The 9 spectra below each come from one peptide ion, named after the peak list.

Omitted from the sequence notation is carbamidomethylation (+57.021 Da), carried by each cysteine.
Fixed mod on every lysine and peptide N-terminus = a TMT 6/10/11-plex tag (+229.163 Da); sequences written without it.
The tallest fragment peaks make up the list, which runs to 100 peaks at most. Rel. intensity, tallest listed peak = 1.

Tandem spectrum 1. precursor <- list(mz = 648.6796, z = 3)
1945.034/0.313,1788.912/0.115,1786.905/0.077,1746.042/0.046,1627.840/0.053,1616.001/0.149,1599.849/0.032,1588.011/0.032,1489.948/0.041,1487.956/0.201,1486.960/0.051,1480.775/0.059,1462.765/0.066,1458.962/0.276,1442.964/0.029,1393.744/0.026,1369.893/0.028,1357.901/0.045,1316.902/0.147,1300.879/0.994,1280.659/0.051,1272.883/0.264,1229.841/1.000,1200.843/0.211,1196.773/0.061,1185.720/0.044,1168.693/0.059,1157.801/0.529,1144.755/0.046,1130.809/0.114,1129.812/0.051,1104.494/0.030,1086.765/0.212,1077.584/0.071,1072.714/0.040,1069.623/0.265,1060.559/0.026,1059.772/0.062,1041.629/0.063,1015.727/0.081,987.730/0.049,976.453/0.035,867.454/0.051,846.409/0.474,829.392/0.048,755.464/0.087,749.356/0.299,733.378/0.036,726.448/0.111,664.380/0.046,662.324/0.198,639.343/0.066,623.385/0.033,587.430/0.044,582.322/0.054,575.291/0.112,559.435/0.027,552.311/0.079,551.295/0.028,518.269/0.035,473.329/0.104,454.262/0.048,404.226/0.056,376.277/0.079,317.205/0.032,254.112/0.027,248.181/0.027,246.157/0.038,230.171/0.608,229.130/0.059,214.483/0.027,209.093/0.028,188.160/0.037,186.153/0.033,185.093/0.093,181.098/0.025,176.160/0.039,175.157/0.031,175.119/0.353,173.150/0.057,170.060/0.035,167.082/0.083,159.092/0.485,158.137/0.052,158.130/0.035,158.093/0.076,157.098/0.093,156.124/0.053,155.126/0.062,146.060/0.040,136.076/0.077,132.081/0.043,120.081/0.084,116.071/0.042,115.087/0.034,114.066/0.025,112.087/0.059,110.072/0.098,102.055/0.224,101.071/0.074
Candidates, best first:
- SHQGLDRQELSFAAR (very likely)
Formula: C80[13C]4H135N26[15N]O26 | Protein: Fatty acid synthase (FASN, P49327) | Neutral mass: 1943.017 Da | Residues the ladder does not order: L5-D6, R7-E9
Assignments:
101.071 → imm. Q
102.055 → imm. E
110.072 → imm. H
112.087 → imm. R-NH3
120.081 → imm. F
158.093 → y1-NH3
175.119 → y1
229.130 → y2-NH3
230.171 → whole tag
246.157 → y2
317.205 → b1
454.262 → b2
551.295 → y5
582.322 → b3
639.343 → b4
664.380 → y6
867.454 → b6
1060.559 → y9-NH3
1077.584 → y9
1280.659 → b9
1393.744 → b10
1462.765 → b11-H2O
1480.775 → b11
1599.849 → a12
1627.840 → b12

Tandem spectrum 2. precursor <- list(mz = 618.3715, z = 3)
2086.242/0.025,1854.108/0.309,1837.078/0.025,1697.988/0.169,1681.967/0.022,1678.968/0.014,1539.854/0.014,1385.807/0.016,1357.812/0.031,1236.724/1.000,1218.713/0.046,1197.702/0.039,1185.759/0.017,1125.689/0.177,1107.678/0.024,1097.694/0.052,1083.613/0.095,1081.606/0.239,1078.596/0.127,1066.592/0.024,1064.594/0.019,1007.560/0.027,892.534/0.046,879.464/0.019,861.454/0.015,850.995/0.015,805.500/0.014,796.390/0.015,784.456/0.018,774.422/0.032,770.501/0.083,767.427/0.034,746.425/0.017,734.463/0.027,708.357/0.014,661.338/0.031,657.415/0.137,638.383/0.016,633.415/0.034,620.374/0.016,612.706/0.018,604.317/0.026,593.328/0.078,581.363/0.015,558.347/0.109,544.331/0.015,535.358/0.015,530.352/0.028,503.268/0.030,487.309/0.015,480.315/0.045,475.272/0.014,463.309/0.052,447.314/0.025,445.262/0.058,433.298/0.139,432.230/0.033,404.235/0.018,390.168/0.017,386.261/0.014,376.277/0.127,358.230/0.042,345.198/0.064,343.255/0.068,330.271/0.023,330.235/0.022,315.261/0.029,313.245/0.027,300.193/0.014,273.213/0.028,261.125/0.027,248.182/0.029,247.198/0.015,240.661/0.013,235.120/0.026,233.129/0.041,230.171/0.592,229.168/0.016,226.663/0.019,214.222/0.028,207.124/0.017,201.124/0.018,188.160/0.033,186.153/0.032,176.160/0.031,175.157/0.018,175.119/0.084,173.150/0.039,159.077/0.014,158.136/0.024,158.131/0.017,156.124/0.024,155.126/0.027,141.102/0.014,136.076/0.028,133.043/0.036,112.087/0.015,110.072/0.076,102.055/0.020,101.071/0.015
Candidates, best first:
- QSLVLPHSTKER (very likely)
Formula: C76[13C]8H143N21[15N]2O23 | Protein: E3 ubiquitin-protein ligase UHRF1 (UHRF1, Q96T88) | Neutral mass: 1852.093 Da | Residues the ladder does not order: P6-E11
Assignments:
101.071 → imm. Q
102.055 → imm. E
110.072 → imm. H
112.087 → imm. R-NH3
175.119 → y1
230.171 → whole tag
330.235 → a1
358.230 → b1
445.262 → b2
530.352 → a3
558.347 → b3
657.415 → b4
770.501 → b5
1066.592 → y7-NH3
1083.613 → y7

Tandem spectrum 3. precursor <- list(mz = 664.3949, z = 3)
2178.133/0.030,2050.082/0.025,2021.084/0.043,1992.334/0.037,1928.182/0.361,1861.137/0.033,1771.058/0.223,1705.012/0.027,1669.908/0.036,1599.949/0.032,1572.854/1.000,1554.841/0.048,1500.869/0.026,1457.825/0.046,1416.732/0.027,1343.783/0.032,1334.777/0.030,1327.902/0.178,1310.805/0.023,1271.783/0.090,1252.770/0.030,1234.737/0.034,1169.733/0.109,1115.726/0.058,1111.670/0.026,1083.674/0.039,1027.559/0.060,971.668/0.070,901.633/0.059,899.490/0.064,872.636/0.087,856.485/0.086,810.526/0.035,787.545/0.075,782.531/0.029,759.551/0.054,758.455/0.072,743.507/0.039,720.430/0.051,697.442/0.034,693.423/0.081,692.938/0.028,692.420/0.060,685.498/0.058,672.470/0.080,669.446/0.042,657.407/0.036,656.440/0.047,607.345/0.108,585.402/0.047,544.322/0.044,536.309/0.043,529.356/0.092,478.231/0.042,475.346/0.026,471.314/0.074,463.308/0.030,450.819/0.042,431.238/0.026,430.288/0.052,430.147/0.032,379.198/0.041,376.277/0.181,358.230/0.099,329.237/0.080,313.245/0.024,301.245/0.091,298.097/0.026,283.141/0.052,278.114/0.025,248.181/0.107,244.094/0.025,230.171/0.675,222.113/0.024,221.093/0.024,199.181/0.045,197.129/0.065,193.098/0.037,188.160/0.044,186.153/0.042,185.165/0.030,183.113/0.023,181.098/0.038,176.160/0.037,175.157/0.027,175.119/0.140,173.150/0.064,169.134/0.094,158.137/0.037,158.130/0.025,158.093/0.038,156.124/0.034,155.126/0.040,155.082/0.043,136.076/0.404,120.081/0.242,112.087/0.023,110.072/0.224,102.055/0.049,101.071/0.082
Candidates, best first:
- VKTLAM(ox)DTILANAR (very likely)
Formula: C81[13C]8H157N21[15N]2O25S | Protein: Glucosamine-6-phosphate deaminase 1 (GNPDA1, P46926) | Neutral mass: 1990.163 Da | Residues the ladder does not order: K2-T3, M6-D7, A11-A13
Assignments:
112.087 → imm. R-NH3
158.093 → y1-NH3
175.119 → y1
230.171 → whole tag
301.245 → a1
329.237 → b1
431.238 → y4
450.819 → b4^2+
544.322 → y5
657.407 → y6
758.455 → y7
759.551 → a3
787.545 → b3
971.668 → b5
1027.559 → y10-CH4SO
1169.733 → b7-CH4SO
1334.777 → b8

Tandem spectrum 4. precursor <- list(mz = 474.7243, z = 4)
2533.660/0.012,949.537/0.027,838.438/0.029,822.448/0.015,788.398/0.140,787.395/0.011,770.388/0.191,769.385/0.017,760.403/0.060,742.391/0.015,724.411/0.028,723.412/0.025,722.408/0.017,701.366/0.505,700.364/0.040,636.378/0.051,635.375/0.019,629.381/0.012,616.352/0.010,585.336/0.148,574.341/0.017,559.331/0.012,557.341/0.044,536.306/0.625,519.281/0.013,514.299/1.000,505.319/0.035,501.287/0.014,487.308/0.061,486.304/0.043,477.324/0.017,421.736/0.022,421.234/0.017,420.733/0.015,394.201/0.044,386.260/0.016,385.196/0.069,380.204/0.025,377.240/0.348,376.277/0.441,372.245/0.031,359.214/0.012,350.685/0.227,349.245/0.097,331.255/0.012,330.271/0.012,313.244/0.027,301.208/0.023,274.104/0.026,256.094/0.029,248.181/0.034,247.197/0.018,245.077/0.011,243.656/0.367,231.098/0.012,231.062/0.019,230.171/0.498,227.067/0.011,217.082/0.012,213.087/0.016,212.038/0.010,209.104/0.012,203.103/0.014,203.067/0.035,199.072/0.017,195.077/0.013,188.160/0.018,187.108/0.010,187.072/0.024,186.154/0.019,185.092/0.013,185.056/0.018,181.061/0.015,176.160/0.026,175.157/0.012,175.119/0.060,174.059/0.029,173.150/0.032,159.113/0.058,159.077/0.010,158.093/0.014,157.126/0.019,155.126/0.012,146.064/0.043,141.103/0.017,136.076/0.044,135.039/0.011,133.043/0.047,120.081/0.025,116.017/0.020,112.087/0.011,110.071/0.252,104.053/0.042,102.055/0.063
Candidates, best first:
- AAEDDEDDDVDTK (very likely)
Formula: C71[13C]8H124N16[15N]2O35 | Protein: Prothymosin alpha (PTMA, P06454) | Neutral mass: 1894.868 Da | Residues the ladder does not order: D4-D11
Assignments:
102.055 → imm. E
230.171 → whole tag
301.208 → b1
372.245 → b2
376.277 → y1
477.324 → y2
501.287 → b3
574.341 → y3-H2O

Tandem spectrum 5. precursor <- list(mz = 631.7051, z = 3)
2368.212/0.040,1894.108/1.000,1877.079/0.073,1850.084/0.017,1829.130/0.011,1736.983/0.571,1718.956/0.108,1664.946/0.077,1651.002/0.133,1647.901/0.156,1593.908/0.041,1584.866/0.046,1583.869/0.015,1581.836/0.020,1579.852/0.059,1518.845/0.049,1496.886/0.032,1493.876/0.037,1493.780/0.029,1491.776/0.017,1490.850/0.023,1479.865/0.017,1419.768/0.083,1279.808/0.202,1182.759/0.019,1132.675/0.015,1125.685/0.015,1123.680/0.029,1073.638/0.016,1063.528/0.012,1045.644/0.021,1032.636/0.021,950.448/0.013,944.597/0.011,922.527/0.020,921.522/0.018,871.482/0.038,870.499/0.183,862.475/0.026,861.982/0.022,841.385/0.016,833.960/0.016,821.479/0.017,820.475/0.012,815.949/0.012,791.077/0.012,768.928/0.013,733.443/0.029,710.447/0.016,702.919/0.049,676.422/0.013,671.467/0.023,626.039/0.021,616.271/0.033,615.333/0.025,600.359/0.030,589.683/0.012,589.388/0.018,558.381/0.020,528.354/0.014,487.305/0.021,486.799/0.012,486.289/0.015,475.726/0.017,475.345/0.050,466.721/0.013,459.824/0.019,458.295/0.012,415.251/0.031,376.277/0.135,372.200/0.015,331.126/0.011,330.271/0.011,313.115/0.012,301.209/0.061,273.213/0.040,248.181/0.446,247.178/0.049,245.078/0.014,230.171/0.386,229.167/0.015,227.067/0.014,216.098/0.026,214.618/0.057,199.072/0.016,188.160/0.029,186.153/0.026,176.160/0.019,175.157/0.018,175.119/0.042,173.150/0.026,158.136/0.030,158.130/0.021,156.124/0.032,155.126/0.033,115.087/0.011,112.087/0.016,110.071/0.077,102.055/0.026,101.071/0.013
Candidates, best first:
- ANAEKTSGSNVK (very likely)
Formula: C72[13C]12H144N19[15N]3O26 | Protein: ATP synthase F(1) complex subunit epsilon, mitochondrial (ATP5F1E, P56381) | Neutral mass: 1892.093 Da | Residues the ladder does not order: none
Assignments:
102.055 → imm. E
230.171 → whole tag
273.213 → a1
301.209 → b1
376.277 → y1
415.251 → b2
458.295 → a3
475.345 → y2
486.289 → b3
486.799 → b5^2+
589.388 → y3
615.333 → b4
676.422 → y4
733.443 → y5
820.475 → y6
921.522 → y7
922.527 → y7 isotope
1045.644 → a6
1073.638 → b6

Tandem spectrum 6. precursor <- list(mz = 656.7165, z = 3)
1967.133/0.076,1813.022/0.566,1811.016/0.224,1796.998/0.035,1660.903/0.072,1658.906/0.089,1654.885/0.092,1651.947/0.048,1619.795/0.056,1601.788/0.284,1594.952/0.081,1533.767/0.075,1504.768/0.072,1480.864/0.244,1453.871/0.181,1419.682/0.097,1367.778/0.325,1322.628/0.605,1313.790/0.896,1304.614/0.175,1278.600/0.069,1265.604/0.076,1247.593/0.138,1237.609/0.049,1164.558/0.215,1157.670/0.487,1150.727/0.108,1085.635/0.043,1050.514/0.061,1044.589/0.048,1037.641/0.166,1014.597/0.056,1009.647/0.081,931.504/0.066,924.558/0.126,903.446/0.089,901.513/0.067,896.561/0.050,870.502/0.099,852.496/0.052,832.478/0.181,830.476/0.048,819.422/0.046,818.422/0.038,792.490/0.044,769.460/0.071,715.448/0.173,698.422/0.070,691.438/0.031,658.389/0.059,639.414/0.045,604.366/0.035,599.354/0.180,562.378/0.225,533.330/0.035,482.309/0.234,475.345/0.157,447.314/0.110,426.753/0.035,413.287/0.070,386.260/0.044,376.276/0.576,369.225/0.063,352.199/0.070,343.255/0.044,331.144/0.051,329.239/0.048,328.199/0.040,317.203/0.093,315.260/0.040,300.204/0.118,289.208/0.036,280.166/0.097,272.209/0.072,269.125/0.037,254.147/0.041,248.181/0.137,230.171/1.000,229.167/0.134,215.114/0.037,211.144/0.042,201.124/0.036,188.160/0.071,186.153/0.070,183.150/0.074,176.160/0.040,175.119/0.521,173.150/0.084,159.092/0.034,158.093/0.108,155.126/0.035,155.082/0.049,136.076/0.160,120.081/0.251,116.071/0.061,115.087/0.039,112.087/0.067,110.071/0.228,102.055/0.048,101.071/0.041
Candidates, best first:
- SYSKLLCGLLAER (near certain)
Formula: C82[13C]8H152N20[15N]2O24S | Protein: Macrophage migration inhibitory factor (MIF, P14174) | Neutral mass: 1967.128 Da | Residues the ladder does not order: Y2-K4, L10-E12
Assignments:
102.055 → imm. E
112.087 → imm. R-NH3
136.076 → imm. Y
158.093 → y1-NH3
175.119 → y1
230.171 → whole tag
289.208 → a1
317.203 → b1
658.389 → y6
818.422 → y7
896.561 → a4
924.558 → b4
931.504 → y8
1009.647 → a5
1037.641 → b5
1044.589 → y9
1150.727 → b6
1367.778 → b8
1480.864 → b9
1651.947 → y12

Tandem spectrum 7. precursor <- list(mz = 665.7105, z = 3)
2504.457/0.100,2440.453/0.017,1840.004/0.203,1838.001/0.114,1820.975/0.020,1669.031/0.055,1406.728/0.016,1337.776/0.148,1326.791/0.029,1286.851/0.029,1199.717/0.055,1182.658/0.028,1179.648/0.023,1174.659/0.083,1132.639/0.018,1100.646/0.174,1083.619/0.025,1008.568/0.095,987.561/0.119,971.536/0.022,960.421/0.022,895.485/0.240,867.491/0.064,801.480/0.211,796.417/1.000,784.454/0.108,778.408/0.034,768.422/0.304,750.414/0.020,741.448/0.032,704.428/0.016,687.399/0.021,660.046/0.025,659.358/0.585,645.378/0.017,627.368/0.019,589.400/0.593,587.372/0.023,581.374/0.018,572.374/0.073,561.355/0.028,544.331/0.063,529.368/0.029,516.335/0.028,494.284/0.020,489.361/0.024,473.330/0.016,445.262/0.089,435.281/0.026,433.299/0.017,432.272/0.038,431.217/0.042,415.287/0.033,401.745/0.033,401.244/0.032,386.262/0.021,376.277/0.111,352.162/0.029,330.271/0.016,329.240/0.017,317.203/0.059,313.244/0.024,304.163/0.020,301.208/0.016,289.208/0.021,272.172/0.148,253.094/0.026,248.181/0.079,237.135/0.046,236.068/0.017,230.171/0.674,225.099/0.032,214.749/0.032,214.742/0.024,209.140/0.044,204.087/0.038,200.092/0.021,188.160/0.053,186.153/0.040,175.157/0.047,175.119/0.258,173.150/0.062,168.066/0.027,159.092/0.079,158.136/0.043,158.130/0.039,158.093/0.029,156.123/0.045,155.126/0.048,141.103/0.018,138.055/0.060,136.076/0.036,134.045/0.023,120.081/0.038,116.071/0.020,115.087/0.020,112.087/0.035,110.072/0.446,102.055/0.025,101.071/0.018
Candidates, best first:
- SQVDHVIWPDGKR (near certain)
Formula: C84[13C]8H145N23[15N]2O24 | Neutral mass: 1994.110 Da | Residues the ladder does not order: G11-K12
Assignments:
101.071 → imm. Q
110.072 → imm. H
112.087 → imm. R-NH3
158.093 → y1-NH3
159.092 → imm. W
175.119 → y1
209.140 → int. HV-CO
225.099 → int. DH-CO
230.171 → whole tag
237.135 → int. HV
253.094 → int. DH
289.208 → a1
317.203 → b1
352.162 → int. VDH
401.244 → y5^2+
401.745 → y5^2+ isotope
415.287 → int. GK
445.262 → b2
494.284 → y6^2+
516.335 → a3
544.331 → b3
572.374 → y3-NH3
589.400 → y3
627.368 → int. PDGK
659.358 → b4
687.399 → y4-NH3
704.428 → y4
768.422 → a5
778.408 → b5-H2O
784.454 → y5-NH3
796.417 → b5
801.480 → y5
867.491 → a6
895.485 → b6
987.561 → y6
1008.568 → b7
1083.619 → y7-NH3
1100.646 → y7
1199.717 → y8
1406.728 → b10

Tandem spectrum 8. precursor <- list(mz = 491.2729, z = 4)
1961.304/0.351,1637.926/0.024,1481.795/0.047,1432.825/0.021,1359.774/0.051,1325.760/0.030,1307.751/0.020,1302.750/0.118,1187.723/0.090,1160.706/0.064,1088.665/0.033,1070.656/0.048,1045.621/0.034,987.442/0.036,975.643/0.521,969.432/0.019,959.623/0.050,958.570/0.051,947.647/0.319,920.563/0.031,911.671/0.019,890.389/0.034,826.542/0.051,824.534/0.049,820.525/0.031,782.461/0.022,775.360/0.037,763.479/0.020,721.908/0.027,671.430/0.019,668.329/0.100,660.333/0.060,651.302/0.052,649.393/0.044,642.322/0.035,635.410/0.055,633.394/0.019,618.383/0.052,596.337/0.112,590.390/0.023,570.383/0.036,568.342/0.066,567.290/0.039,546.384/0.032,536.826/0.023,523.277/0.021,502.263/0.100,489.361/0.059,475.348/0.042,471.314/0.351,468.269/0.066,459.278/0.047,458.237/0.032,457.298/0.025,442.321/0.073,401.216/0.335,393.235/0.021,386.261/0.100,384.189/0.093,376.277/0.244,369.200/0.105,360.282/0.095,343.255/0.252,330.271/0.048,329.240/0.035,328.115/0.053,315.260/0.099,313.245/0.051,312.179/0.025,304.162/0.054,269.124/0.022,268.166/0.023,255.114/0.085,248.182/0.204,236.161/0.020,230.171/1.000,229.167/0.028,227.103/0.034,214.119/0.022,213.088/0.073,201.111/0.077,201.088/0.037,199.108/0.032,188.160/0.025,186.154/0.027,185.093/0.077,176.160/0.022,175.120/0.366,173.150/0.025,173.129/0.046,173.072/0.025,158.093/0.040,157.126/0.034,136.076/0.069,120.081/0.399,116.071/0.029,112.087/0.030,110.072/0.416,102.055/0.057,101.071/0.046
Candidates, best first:
- IQFKPDDGTTPER (near certain)
Formula: C81[13C]8H142N20[15N]2O27 | Protein: Far upstream element-binding protein 1 (FUBP1, Q96AE4) | Neutral mass: 1961.062 Da | Residues the ladder does not order: none
Assignments:
101.071 → imm. Q
102.055 → imm. E
112.087 → imm. R-NH3
120.081 → imm. F
158.093 → y1-NH3
175.120 → y1
201.111 → y3^2+
230.171 → whole tag
304.162 → y2
315.260 → a1
328.115 → int. PDD
343.255 → b1
384.189 → y3-NH3
401.216 → y3
471.314 → b2
502.263 → y4
590.390 → a3
618.383 → b3
633.394 → int. QFK
642.322 → y6-H2O
660.333 → y6
721.908 → b9-H2O^2+
775.360 → y7
890.389 → y8
947.647 → a4
969.432 → y9-H2O
975.643 → b4
987.442 → y9
1187.723 → b6
1302.750 → b7
1359.774 → b8

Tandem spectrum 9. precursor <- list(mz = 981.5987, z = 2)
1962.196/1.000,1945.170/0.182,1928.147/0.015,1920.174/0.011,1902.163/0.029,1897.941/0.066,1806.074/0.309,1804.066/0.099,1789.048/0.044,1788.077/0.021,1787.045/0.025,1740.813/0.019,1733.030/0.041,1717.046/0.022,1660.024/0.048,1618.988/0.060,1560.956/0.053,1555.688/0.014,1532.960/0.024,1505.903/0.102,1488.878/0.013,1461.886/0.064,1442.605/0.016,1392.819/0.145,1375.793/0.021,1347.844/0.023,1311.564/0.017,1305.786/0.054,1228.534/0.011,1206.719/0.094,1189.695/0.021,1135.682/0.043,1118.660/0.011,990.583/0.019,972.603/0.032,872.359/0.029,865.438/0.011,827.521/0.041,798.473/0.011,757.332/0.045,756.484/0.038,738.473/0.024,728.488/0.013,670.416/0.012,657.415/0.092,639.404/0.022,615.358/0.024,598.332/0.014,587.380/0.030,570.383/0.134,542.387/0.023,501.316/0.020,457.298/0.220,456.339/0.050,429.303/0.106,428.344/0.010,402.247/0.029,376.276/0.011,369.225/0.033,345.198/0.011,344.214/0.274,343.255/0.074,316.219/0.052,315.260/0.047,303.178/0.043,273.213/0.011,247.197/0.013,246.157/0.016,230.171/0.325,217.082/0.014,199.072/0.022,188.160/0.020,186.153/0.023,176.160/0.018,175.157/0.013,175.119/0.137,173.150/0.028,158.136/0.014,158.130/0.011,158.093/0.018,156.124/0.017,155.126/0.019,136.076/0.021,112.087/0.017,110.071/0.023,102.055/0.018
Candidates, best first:
- NLLSVAYKNVVGAR (near certain)
Formula: C83[13C]8H154N22[15N]2O23 | Neutral mass: 1961.183 Da | Residues the ladder does not order: none
Assignments:
112.087 → imm. R-NH3
136.076 → imm. Y
158.093 → y1-NH3
175.119 → y1
230.171 → whole tag
246.157 → y2
303.178 → y3
316.219 → a1
344.214 → b1
402.247 → y4
429.303 → a2
457.298 → b2
501.316 → y5
542.387 → a3
570.383 → b3
598.332 → y6-NH3
615.358 → y6
639.404 → b4-H2O
657.415 → b4
728.488 → a5
738.473 → b5-H2O
756.484 → b5
827.521 → b6
990.583 → b7
1118.660 → y8-NH3
1135.682 → y8
1189.695 → y9-NH3
1206.719 → y9
1305.786 → y10
1347.844 → b8
1375.793 → y11-NH3
1392.819 → y11
1461.886 → b9
1488.878 → y12-NH3
1505.903 → y12
1532.960 → a10
1560.956 → b10
1618.988 → y13
1660.024 → b11
1717.046 → b12
1788.077 → b13
1962.196 → p

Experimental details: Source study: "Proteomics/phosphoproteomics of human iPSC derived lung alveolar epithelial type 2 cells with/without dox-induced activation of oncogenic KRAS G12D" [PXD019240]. Taxon: Homo sapiens. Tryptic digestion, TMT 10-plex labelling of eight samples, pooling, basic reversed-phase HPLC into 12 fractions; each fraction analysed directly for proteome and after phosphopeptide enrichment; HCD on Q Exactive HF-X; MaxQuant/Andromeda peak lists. The proteins were cleaved with trypsin. Instrument of acquisition: Q Exactive HF-X. These are deconvoluted peaks, so an ion of higher charge, the precursor included, can appear at its 1+ m/z.